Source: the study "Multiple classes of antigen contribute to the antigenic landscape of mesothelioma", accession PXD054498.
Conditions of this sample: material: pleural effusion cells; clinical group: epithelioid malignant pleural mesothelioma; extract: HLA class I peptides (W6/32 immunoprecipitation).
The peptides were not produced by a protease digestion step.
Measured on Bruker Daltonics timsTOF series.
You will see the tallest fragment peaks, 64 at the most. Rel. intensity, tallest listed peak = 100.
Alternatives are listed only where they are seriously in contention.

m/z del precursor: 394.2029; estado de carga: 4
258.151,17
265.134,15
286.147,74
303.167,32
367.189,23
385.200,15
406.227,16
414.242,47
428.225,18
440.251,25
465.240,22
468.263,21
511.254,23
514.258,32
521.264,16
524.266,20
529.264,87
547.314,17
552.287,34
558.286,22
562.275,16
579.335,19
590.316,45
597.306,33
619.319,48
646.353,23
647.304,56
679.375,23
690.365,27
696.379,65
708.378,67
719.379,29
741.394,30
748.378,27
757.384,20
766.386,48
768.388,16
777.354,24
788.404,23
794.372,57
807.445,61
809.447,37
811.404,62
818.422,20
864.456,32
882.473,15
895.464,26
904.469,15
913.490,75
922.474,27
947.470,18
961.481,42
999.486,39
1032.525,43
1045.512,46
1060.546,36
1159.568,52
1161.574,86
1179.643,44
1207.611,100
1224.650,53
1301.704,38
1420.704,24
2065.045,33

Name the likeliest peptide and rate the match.
  REKDVERFFKGY (confidence 99%)

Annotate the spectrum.
a2 = 258.151, b4^2 = 265.134, b2 = 286.147, y3 = 367.189, b3 = 414.242, y7-NH3^2 = 465.240, b4-H2O = 511.254, y4 = 514.258, b4 = 529.264, int. RFFK = 579.335, b6 = 757.384, b7-H2O = 895.464, b7 = 913.490, y8 = 1045.512, b8 = 1060.546, b9 = 1207.611

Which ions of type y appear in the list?
y3, y4 and y8.

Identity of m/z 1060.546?
The peak at m/z 1060.546 belongs to b8, i.e. the first 8 residues (REKDVERF), charge 1+.